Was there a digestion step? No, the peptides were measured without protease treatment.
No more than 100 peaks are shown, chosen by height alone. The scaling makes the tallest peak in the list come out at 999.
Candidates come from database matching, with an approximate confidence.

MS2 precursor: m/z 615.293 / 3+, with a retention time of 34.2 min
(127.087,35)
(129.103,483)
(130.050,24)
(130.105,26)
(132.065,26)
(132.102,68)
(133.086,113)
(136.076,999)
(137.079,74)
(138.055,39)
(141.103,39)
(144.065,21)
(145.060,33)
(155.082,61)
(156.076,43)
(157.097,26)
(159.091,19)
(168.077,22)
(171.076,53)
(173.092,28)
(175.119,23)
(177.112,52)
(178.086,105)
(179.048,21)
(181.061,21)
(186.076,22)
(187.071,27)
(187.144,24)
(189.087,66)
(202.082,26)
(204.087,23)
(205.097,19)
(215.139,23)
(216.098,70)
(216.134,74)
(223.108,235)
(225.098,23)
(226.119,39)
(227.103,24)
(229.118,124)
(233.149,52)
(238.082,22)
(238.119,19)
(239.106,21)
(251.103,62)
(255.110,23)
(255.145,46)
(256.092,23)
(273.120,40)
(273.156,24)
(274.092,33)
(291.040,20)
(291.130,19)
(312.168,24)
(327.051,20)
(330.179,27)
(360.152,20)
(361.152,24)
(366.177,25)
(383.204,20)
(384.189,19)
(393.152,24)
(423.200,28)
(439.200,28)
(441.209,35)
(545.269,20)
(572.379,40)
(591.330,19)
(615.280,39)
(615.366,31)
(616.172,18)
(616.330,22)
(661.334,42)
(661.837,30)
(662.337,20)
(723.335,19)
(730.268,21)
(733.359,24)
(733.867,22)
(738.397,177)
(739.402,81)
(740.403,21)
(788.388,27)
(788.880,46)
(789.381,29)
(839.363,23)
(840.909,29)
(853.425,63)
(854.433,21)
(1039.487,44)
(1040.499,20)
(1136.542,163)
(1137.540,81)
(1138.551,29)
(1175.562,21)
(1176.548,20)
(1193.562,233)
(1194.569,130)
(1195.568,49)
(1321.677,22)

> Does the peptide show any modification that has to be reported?
No modifications to list.

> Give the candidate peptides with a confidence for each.
YSQGSKGPGEDFRMATL
ID confidence: confident, 99%

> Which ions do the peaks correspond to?
- GP-CO internal, 127.087
- y1, 132.102
- immonium Y, 136.076
- immonium Y isotope, 137.079
- GS internal, 145.060
- GP internal, 155.082
- AT internal, 173.092
- GE internal, 187.071
- y2-H2O, 215.139
- SQ internal, 216.098
- SK internal, 216.134
- a2, 223.108
- y2, 233.149
- b2, 251.103
- SQG-H2O internal, 255.110
- GSK-H2O internal, 255.145
- SQG internal, 273.120
- GSK internal, 273.156
- GSKG internal, 330.179
- SQGS internal, 360.152
- b3-H2O, 361.152
- y5, 591.330
- y12^2, 661.334
- y12^2 isotope, 661.837
- y12^2 2nd isotope, 662.337
- y14^2, 733.359
- y14^2 isotope, 733.867
- y6, 738.397
- y6 isotope, 739.402
- y6 2nd isotope, 740.403
- y15-H2O^2, 788.388
- y15-NH3^2, 788.880
- y15-NH3^2 isotope, 789.381
- y16^2, 840.909
- y7, 853.425
- y7 isotope, 854.433
- y9, 1039.487
- y9 isotope, 1040.499
- y10, 1136.542
- y10 isotope, 1137.540
- y10 2nd isotope, 1138.551
- y11-H2O, 1175.562
- y11-NH3, 1176.548
- y11, 1193.562
- y11 isotope, 1194.569
- y11 2nd isotope, 1195.568

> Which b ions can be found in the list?
b2.

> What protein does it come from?
Prostaglandin-H2 D-isomerase (PTGDS, P41222), residues 132 to 148.